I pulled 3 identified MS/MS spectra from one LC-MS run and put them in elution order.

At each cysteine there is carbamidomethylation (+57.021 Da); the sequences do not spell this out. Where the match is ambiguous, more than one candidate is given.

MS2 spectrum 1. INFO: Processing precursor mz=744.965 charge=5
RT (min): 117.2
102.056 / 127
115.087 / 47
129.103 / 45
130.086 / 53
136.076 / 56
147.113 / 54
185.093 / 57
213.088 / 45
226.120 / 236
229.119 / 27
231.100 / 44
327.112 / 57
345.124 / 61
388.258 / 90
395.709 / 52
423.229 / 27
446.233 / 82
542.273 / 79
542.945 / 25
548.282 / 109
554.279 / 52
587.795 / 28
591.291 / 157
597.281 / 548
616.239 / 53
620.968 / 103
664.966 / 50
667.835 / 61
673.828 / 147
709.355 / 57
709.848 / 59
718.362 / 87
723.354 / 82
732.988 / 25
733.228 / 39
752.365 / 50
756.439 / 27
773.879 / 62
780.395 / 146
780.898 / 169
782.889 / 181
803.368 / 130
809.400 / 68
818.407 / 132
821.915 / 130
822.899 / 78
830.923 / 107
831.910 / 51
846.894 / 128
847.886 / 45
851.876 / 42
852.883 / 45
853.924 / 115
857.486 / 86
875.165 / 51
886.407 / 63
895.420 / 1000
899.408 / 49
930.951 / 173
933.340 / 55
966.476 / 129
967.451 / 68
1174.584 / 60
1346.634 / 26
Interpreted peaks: 147.113 [y_1], 388.258 [y_4], 756.439 [y_7], 857.486 [y_8], 1174.584 [y_11], 587.795 [y_11++], 1346.634 [y_13], 673.828 [y_13++], 723.354 [y_14++], 803.368 [y_15++], 846.894 [y_16++], 895.420 [y_17++], 597.281 [y_17+++], 620.968 [y_18+++], 226.120 [b_2], 780.395 [b_15++], 830.923 [b_16++], 930.951 [b_18++], 966.476 [b_19++], 129.103 [y_1-H2O], 130.086 [y_1-NH3], 886.407 [y_17-H2O++], 821.915 [b_16-H2O++], 185.093 [internal PS], 213.088 [internal TE-H2O], 231.100 [internal TE], 327.112 [internal PSC-H2O], 345.124 [internal PSC], 616.239 [internal PSCVGD], 102.056 [imm E], 780.898 [b_15++ iso1]
Assignment: PQPPVAEATPRSQEATEAAPSCVGDMADTPRDAGLK
Est. probability: 0.90
Competing matches: none in contention
Observed mass: 3719.789 Da

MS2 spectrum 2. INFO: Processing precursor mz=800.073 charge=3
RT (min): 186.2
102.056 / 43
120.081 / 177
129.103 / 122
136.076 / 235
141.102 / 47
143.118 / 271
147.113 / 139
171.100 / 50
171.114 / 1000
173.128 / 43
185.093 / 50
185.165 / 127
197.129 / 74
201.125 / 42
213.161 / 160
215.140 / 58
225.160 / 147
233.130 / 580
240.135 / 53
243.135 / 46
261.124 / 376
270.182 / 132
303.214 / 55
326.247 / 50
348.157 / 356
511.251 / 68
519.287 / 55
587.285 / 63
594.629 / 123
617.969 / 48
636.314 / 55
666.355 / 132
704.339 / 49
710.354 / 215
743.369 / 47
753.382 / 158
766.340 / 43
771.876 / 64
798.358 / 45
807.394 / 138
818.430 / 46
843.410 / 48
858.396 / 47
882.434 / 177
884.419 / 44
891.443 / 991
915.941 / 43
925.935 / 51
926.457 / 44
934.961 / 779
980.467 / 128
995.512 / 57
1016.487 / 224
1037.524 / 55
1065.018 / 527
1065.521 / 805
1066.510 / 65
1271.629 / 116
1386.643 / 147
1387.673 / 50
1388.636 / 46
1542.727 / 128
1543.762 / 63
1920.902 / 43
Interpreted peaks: 147.113 [y_1], 303.214 [y_2], 519.287 [y_4], 666.355 [y_5], 753.382 [y_6], 882.434 [y_7], 995.512 [y_8], 1271.629 [y_10], 636.314 [y_10++], 1386.643 [y_11], 743.369 [y_12++], 1542.727 [y_13], 771.876 [y_13++], 807.394 [y_14++], 891.443 [y_16++], 934.961 [y_17++], 1016.487 [y_18++], 1065.018 [y_19++], 171.114 [b_2], 270.182 [b_3], 129.103 [y_1-H2O], 925.935 [y_17-H2O++], 926.457 [y_17-NH3++], 143.118 [a_2], 185.093 [internal SP], 197.129 [internal VP], 215.140 [internal EL-CO], 233.130 [internal PY-CO], 240.135 [internal PAA], 243.135 [internal EL], 261.124 [internal PY], 348.157 [internal PYS], 511.251 [internal PAAGVD], 587.285 [internal PYSPAA], 102.056 [imm E], 120.081 [imm F], 136.076 [imm Y], 1065.521 [y_19++ iso1]
Assignment: VAVPYSPAAGVDFELESFSERK
Est. probability: 0.99
Competing matches: none in contention
Observed mass: 2397.197 Da

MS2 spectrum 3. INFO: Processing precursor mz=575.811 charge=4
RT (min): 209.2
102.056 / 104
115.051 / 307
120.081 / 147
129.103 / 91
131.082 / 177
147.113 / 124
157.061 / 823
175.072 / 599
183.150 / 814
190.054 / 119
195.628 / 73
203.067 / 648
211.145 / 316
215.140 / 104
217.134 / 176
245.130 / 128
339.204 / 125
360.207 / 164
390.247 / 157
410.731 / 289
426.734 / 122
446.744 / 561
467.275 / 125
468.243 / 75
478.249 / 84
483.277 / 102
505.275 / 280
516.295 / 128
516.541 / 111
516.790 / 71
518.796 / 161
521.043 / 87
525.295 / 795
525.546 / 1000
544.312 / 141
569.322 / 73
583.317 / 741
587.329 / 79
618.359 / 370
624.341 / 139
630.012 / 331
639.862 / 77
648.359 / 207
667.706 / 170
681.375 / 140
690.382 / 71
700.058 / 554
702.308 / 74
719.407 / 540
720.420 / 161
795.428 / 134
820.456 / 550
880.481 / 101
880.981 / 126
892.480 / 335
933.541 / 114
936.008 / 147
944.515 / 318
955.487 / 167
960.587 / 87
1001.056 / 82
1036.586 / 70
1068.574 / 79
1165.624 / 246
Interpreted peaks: 147.113 [y_1], 390.247 [y_3], 195.628 [y_3++], 505.275 [y_4], 618.359 [y_5], 719.407 [y_6], 360.207 [y_6++], 820.456 [y_7], 410.731 [y_7++], 933.541 [y_8], 467.275 [y_8++], 681.375 [y_12++], 544.312 [y_14+++], 880.481 [y_15++], 587.329 [y_15+++], 944.515 [y_16++], 630.012 [y_16+++], 1001.056 [y_17++], 667.706 [y_17+++], 700.058 [y_18+++], 525.295 [y_18++++], 203.067 [b_2], 129.103 [y_1-H2O], 936.008 [y_16-NH3++], 175.072 [a_2], 339.204 [internal PIQ], 102.056 [imm E], 525.546 [y_18++++ iso1], 880.981 [y_15++ iso1]
Assignment: SDPIQEIRDLAEITTLDRSK
Est. probability: 0.99
Competing matches: none in contention
Observed mass: 2299.215 Da

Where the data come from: The biological material was derived from Homo sapiens. The sample: material: colorectal tissue, microdissected cells (FFPE); clinical group: adenoma. Protein digestion was performed with trypsin. The fragmentation method was HCD.